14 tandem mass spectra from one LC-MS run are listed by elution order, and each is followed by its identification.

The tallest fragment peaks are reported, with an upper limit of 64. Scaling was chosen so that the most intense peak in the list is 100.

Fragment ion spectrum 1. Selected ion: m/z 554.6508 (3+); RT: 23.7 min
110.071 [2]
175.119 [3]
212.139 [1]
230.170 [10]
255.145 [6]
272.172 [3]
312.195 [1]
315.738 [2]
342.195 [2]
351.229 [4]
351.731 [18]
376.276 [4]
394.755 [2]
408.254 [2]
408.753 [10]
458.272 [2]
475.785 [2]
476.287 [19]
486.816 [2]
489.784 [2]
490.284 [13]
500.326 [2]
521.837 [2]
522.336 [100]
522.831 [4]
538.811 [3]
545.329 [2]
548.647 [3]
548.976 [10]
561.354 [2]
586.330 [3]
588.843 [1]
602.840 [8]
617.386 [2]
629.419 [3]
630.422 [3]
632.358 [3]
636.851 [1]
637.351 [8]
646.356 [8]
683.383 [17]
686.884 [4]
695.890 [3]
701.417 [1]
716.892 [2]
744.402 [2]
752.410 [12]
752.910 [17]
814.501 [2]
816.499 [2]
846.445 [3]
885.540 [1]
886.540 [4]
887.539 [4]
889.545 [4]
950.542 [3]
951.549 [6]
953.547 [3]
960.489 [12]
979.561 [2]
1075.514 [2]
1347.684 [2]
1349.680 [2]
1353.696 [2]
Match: (+229.16)-K(+229.16)DNYPQSVPR, high
Labelled peaks:
175.119,y1
230.170,whole tag
255.145,y2-NH3
272.172,y2
342.195,y6²⁺
351.731,b2²⁺
408.753,b3²⁺
458.272,y4
490.284,b4²⁺
538.811,b5²⁺
548.647,precursor-H2O³⁺
548.976,precursor-NH3³⁺
586.330,y5
602.840,b6²⁺
637.351,b7-H2O²⁺
646.356,b7²⁺
683.383,y6
686.884,b8-H2O²⁺
695.890,b8²⁺
816.499,b3
846.445,y7
960.489,y8
979.561,b4
1075.514,y9

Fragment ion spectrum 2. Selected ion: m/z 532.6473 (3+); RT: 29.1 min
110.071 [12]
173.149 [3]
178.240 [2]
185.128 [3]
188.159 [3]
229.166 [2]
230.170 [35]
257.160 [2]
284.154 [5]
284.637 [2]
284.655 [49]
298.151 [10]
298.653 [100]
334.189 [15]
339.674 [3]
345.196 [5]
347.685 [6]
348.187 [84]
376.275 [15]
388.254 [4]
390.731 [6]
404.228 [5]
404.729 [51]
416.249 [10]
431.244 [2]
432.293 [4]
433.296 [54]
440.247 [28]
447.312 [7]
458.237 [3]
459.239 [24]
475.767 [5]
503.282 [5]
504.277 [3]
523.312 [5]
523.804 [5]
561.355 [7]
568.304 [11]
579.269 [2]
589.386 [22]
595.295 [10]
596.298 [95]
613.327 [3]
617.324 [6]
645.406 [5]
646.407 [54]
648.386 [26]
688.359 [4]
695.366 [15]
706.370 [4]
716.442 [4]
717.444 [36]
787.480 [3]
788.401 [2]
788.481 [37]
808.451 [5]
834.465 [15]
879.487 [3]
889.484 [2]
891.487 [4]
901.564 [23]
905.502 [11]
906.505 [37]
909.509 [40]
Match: (+229.16)-DNHVLAAGGVGK(+229.16), high
Labelled peaks:
110.071,immonium H
185.128,internal LA
230.170,whole tag
298.653,b3²⁺
339.674,b4-NH3²⁺
345.196,b1
348.187,b4²⁺
376.275,y1
404.729,b5²⁺
431.244,a2
433.296,y2
440.247,b6²⁺
459.239,b2
475.767,b7²⁺
504.277,b8²⁺
568.304,a3
579.269,b3-NH3
589.386,y4
596.298,b3
646.407,y5
695.366,b4
717.444,y6
788.481,y7
808.451,b5
879.487,b6
901.564,y8

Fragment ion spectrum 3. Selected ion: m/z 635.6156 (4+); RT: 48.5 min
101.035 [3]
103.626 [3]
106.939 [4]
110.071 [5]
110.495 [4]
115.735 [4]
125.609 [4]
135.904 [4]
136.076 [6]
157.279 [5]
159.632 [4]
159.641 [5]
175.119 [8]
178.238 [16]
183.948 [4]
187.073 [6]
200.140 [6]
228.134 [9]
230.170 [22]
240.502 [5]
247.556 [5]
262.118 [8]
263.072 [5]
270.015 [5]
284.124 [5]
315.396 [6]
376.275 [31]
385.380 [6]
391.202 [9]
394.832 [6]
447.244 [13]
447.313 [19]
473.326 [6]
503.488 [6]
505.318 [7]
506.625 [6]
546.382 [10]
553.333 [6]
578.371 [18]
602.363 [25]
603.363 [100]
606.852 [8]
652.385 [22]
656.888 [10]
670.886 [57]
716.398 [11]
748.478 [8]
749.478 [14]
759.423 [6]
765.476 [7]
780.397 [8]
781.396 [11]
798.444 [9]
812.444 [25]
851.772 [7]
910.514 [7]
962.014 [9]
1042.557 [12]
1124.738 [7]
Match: (+229.16)-AQPARPPPPAQPGEIGEAVAK(+229.16), fairly high
Labelled peaks:
230.170,whole tag
284.124,internal PGE
376.275,y1
447.313,y2
546.382,y3
606.852,b10²⁺
670.886,b11²⁺
812.444,b14²⁺
962.014,b17²⁺

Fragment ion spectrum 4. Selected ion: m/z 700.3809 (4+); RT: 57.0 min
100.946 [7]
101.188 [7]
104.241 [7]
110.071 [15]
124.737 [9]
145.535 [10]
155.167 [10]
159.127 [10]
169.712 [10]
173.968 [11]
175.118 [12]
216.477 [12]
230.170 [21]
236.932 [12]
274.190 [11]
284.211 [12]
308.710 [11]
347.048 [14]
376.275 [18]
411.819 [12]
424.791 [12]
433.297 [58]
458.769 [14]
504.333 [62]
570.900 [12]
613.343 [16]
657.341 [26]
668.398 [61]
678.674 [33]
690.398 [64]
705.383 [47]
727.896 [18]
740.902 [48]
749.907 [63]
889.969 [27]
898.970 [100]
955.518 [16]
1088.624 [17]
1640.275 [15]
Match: (+229.16)-LGASTSAVATHTTAPSGGLAGAGEAGK(+229.16), fairly high
Labelled peaks:
110.071,immonium H
230.170,whole tag
376.275,y1
433.297,y2
504.333,y3
613.343,b11²⁺
690.398,y5
705.383,b13-H2O²⁺
727.896,y15-H2O²⁺
740.902,b14-H2O²⁺
749.907,b14²⁺
889.969,b18-H2O²⁺
898.970,b18²⁺
955.518,b19²⁺
1088.624,b10

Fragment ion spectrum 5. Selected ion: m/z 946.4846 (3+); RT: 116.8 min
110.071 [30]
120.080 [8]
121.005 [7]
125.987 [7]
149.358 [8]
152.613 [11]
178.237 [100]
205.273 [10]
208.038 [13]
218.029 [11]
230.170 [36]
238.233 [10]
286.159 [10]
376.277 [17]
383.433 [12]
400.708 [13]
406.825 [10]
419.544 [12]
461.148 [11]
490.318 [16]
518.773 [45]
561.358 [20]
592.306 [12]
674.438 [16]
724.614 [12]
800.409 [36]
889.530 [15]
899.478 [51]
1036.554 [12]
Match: (+229.16)-NVNNEVHFFENNNFNTIANK(+229.16), fairly high
Labelled peaks:
110.071,immonium H
120.080,immonium F
230.170,whole tag
376.277,y1
490.318,y2
518.773,b7²⁺
561.358,y3
592.306,b8²⁺
674.438,y4
800.409,b5
889.530,y6
899.478,b6

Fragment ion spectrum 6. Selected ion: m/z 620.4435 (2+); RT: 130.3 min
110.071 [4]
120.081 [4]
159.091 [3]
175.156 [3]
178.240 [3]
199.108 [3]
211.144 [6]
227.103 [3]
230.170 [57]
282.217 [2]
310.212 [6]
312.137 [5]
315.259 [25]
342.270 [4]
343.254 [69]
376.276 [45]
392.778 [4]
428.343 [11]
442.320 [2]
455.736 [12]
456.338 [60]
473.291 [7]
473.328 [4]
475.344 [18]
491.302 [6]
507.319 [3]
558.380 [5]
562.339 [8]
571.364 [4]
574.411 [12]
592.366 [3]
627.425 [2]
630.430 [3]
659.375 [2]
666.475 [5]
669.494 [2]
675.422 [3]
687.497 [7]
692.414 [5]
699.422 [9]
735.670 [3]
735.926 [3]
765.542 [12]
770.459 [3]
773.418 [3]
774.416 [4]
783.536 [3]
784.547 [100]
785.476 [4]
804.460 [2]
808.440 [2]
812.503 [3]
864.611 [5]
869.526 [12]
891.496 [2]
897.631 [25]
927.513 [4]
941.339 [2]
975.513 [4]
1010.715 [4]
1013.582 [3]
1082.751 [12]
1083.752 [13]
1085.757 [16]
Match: (+229.16)-IIPLVVK(+229.16), high
Labelled peaks:
211.144,internal IP
230.170,whole tag
310.212,internal PLV
315.259,a1
343.254,b1
376.276,y1
392.778,y5²⁺
428.343,a2
456.338,b2
475.344,y2
574.411,y3
666.475,b4
687.497,y4
765.542,b5
784.547,y5
864.611,b6
897.631,y6

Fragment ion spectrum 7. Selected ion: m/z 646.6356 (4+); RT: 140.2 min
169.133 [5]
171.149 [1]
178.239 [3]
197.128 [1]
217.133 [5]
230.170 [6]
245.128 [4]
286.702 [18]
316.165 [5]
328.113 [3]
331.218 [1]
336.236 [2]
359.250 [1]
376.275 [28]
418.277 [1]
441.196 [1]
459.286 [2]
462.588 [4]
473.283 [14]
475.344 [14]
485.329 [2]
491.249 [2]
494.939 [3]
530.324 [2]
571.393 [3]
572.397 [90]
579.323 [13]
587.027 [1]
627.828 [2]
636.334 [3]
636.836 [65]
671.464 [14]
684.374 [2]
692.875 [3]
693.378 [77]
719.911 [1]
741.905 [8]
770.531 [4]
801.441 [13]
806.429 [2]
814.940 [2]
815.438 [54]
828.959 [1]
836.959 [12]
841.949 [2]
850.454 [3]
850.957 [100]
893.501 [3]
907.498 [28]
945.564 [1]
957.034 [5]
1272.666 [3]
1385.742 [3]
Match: (+229.16)-TC(+57.02)PK(+229.16)PDDLPFAIVVPVK(+229.16), high
Labelled peaks:
169.133,internal VP-CO
197.128,internal VP
217.133,internal PF-CO
230.170,whole tag
245.128,internal PF
286.702,y3²⁺
316.165,internal PFA
328.113,internal PDD
331.218,b1
336.236,y4²⁺
359.250,y1-NH3
376.275,y1
441.196,internal PDDL
473.283,b4²⁺
475.344,y2
491.249,b2
572.397,y3
579.323,b6²⁺
627.828,b7-H2O²⁺
636.836,b7²⁺
671.464,y4
684.374,b8-H2O²⁺
693.378,b8²⁺
741.905,b9²⁺
770.531,y5
806.429,b10-H2O²⁺
815.438,b10²⁺
841.949,b11-H2O²⁺
850.957,b11²⁺
907.498,b12²⁺
945.564,b4
957.034,b13²⁺
1272.666,b7
1385.742,b8

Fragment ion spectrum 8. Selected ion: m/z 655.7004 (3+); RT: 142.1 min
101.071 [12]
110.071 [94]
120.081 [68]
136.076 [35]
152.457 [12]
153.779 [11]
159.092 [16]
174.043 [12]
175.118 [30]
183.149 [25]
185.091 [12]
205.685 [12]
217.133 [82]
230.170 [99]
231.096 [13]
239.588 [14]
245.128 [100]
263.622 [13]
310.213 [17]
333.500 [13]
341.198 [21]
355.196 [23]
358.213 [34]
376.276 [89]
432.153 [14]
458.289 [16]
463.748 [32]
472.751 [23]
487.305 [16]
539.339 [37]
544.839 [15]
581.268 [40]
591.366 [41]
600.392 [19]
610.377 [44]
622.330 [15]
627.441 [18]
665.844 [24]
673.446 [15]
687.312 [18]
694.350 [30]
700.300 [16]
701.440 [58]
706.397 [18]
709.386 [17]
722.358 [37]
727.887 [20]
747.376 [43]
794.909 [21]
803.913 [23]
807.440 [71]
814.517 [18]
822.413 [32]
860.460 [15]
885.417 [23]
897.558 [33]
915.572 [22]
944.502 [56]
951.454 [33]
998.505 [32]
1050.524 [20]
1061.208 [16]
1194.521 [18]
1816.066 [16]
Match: (+229.16)-SILGTLTVEQIYQDR, high
Labelled peaks:
101.071,immonium Q
136.076,immonium Y
175.118,y1
230.170,whole tag
581.268,y4
600.392,b4
673.446,a5
694.350,y5
701.440,b5
814.517,b6
822.413,y6
897.558,b7-H2O
915.572,b7
951.454,y7
1050.524,y8

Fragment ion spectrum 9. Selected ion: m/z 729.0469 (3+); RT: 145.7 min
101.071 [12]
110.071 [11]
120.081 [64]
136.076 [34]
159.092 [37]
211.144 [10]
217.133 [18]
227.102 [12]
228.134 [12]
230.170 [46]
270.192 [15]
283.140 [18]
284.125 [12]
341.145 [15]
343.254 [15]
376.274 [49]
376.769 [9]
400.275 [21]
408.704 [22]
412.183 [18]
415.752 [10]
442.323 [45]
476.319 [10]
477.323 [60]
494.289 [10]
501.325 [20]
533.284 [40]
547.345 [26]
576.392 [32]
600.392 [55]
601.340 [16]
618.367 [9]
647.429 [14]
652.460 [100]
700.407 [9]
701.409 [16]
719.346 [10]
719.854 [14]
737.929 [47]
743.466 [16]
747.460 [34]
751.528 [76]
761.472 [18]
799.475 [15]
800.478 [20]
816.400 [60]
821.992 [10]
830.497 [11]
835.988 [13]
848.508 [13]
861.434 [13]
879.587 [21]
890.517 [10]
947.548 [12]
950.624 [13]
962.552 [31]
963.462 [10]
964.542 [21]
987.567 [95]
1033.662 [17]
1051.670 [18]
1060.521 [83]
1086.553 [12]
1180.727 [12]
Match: (+229.16)-AVTVFTNYPFPGEPFNR, high
Labelled peaks:
120.081,immonium F
136.076,immonium Y
230.170,whole tag
284.125,internal PGE
400.275,b2
408.704,y7²⁺
501.325,b3
533.284,y4
600.392,b4
719.346,y6
747.460,b5
816.400,y7
830.497,b6-H2O
848.508,b6
962.552,b7
963.462,y8
1060.521,y9
Probable second peptide in the scan: (+229.16)-LVPLVQATFPENAVTK(+229.16), charge 3, m/z 729.11; its peaks: y1 376.274, b2 442.323, y2 477.323, y3 576.392, y4 647.429, b4 652.460, b5 751.528, y5 761.472, b6 879.587, y6 890.517, b7 950.624, y7 987.567, b8 1051.670

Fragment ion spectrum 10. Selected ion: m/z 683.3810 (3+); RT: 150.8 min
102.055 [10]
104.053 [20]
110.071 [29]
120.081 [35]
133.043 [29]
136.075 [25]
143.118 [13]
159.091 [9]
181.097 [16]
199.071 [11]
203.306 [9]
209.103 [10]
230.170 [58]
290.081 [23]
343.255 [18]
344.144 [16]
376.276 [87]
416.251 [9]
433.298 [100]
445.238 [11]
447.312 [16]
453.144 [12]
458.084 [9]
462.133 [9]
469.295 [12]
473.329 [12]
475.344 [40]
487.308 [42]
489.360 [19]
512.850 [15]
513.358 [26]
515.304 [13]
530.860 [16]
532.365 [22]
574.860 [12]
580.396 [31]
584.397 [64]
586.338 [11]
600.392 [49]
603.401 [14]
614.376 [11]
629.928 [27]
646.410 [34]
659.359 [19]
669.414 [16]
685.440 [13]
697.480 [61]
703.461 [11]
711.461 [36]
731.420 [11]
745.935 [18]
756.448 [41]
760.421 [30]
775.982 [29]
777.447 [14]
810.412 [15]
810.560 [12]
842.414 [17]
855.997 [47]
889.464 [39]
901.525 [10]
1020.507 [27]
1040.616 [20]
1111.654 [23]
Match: (+229.16)-GIIAILDDAC(+57.02)MNVGK(+229.16), high
Labelled peaks:
104.053,immonium M
133.043,immonium C(cam)
230.170,whole tag
344.144,internal LDD
376.276,y1
433.298,y2
513.358,b3
532.365,y3
584.397,b4
646.410,y4
697.480,b5
760.421,y5-NH3
777.447,y5
810.560,b6
1040.616,b8
1111.654,b9

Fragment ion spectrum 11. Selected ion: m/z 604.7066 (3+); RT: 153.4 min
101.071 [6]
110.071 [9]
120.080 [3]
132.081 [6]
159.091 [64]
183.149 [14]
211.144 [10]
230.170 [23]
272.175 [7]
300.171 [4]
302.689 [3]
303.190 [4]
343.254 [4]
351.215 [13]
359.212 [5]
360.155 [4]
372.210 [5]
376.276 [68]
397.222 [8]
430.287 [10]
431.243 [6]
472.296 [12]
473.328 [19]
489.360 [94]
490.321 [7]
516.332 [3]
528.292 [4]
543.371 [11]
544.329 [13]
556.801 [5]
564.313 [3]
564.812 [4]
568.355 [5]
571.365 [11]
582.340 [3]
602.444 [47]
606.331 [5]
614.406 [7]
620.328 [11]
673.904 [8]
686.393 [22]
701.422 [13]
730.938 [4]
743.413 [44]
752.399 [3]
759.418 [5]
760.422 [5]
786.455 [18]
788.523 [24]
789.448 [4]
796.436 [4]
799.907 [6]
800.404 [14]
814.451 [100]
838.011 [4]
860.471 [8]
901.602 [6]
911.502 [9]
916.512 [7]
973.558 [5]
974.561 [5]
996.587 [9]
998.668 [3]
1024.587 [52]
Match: (+229.16)-ELVDGAPLWLLK(+229.16), high
Labelled peaks:
159.091,immonium W
183.149,internal PL-CO
211.144,internal PL
230.170,whole tag
272.175,internal LW-CO
300.171,internal LW
359.212,b1
376.276,y1
397.222,internal PLW
472.296,b2
489.360,y2
543.371,a3
571.365,b3
602.444,y3
686.393,b4
743.413,b5
786.455,a6
788.523,y4
796.436,b6-H2O
814.451,b6
901.602,y5
911.502,b7
996.587,a8
998.668,y6
1024.587,b8

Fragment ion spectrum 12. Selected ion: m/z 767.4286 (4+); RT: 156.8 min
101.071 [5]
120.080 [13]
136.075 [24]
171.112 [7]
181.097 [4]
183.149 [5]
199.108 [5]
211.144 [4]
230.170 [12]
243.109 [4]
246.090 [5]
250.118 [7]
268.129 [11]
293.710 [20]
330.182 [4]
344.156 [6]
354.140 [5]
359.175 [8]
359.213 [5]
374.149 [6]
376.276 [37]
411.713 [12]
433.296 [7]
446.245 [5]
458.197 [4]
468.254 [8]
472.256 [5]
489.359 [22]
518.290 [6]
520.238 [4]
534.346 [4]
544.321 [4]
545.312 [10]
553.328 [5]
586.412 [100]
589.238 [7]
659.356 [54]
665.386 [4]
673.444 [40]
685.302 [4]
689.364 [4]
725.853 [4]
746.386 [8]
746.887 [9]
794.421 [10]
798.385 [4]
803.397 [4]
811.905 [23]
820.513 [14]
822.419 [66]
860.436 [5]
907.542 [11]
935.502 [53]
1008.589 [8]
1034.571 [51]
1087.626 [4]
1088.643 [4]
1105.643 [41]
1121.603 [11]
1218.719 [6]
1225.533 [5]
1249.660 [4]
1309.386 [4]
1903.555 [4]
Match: (+229.16)-ESVNYLVSQQNMLLLPTSFSPLK(+229.16), high
Labelled peaks:
101.071,immonium Q
120.080,immonium F
136.075,immonium Y
171.112,internal PT-CO
181.097,internal PT-H2O
183.149,internal LP-CO
199.108,internal PT
211.144,internal LP
230.170,whole tag
243.109,internal QN
246.090,internal NM
293.710,y3²⁺
344.156,internal SQQ
359.175,internal NML
359.213,b1
374.149,internal QNM
376.276,y1
446.245,b2
458.197,internal SQQN
472.256,internal NMLL
489.359,y2
520.238,internal PTSFS
544.321,y8-H2O²⁺
545.312,b3
553.328,y8²⁺
586.412,y3
659.356,b4
673.444,y4
794.421,a5
820.513,y5
822.419,b5
907.542,y6
935.502,b6
1008.589,y7
1034.571,b7
1087.626,y8-H2O
1105.643,y8
1121.603,b8
1218.719,y9
1249.660,b9

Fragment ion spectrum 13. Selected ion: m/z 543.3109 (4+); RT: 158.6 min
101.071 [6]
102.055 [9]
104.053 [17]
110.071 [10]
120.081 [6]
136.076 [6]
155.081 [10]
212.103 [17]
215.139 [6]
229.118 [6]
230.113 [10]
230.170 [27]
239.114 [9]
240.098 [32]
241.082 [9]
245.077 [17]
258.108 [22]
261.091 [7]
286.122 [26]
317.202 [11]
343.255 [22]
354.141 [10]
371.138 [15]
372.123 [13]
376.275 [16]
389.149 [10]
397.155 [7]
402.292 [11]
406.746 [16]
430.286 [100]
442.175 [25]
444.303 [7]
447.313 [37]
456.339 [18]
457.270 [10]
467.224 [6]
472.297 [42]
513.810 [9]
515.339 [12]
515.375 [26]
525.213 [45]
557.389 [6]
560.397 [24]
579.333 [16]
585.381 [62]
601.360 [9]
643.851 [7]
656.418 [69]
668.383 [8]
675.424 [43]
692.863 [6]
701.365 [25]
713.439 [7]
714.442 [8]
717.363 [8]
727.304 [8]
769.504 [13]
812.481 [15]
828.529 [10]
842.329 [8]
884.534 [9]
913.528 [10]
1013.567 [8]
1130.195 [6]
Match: (+229.16)-LLEALDEMLTHDIAK(+229.16), high
Labelled peaks:
102.055,immonium E
104.053,immonium M
110.071,immonium H
215.139,internal LT
229.118,internal LD
230.170,whole tag
239.114,internal TH
245.077,internal DE
261.091,internal EM
343.255,b1
354.141,internal THD
376.275,y1
406.746,y5²⁺
430.286,y2-NH3
447.313,y2
456.339,b2
457.270,y6²⁺
467.224,internal LTHD
513.810,y7²⁺
557.389,a3
560.397,y3
579.333,y8²⁺
585.381,b3
643.851,y9²⁺
656.418,b4
675.424,y4
701.365,y10²⁺
769.504,b5
812.481,y5
884.534,b6
913.528,y6
1013.567,b7

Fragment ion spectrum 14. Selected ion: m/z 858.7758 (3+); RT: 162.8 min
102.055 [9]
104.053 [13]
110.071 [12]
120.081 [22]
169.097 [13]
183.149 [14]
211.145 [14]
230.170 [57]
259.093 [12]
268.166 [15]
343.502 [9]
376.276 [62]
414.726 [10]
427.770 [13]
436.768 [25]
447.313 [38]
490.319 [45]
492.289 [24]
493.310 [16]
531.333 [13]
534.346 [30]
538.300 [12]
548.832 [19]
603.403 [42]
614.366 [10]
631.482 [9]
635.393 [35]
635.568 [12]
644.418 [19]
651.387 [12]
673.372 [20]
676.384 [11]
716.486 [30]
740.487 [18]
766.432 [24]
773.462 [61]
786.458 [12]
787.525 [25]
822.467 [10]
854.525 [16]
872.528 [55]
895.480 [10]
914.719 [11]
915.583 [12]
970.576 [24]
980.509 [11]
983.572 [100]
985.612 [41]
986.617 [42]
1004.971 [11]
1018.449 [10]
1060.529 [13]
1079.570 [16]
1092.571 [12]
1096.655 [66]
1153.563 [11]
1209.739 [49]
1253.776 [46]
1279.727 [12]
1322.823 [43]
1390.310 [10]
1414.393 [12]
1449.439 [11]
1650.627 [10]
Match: (+229.16)-SLTIEVLMSSMEEEMTSAK(+229.16), high
Labelled peaks:
102.055,immonium E
104.053,immonium M
230.170,whole tag
376.276,y1
447.313,y2
531.333,b3
534.346,y3
635.393,y4
644.418,b4
766.432,y5
773.462,b5
854.525,b6-H2O
872.528,b6
895.480,y6
985.612,b7
986.617,b7+i
1153.563,y8

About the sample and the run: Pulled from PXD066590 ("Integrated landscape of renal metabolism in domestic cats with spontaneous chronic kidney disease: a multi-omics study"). Sample organism: Felis catus. Recorded for this sample: material: kidney medulla. Cleavage enzyme: trypsin. The peptides were measured on Orbitrap Fusion Lumos.